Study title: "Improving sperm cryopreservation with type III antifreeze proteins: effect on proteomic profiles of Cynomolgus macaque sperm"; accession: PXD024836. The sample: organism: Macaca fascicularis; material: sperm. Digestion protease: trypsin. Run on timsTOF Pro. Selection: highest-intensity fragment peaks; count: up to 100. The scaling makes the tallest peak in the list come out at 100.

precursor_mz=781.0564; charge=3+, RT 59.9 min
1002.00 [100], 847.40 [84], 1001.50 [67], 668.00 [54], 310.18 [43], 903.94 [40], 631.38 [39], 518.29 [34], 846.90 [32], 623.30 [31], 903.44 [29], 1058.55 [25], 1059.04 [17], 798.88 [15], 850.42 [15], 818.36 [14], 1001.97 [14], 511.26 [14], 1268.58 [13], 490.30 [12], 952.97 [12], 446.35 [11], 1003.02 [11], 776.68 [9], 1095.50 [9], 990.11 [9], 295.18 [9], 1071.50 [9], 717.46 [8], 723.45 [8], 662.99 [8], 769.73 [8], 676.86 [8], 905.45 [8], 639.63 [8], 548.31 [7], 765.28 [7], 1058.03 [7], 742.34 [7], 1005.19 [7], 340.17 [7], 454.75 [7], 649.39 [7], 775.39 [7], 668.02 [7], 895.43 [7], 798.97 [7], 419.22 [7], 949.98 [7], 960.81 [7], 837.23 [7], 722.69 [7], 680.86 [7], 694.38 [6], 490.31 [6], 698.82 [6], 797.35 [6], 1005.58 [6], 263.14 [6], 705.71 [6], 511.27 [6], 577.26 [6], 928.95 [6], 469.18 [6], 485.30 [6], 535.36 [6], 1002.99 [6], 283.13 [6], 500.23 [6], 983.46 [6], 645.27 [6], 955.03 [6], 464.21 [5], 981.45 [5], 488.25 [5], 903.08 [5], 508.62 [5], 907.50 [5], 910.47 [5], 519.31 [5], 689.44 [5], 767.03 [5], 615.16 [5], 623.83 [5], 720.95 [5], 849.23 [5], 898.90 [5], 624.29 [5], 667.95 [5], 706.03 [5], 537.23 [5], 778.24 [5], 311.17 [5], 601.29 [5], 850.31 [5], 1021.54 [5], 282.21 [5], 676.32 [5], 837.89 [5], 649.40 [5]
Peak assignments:
- y2, 310.18
- y5, 623.30
- y8, 850.42
- y9, 981.45
- y10, 1095.50
- y15^2, 846.90
- y16^2, 903.44
- y17^2, 952.97
- y18^2, 1001.50
- y18^3, 668.00
- y19^2, 1058.03
- b6, 649.39
- b11^2, 623.83
- b12^2, 680.86
- y15-H2O^2, 837.89
- b4-H2O, 419.22
- b5-H2O, 518.29
- b6-H2O, 631.38
- b18-H2O^2, 949.98
- precursor-NH3^3, 775.39
- y16^2 isotope, 903.94
- y18^2 isotope, 1002.00
Top hit: EPIPVLPTVHYNMGGIPTN(+0.98)YK
Match probability: 95%
Mods: deamidation on N19 | Molecular formula: C108H165N25O31S | Calculated monoisotopic mass: 2340.1824 Da | Mass error: -15.0 ppm | Explained intensity: 46% | Bonds covered: 10 of 20 | Observed mass: 2340.147 Da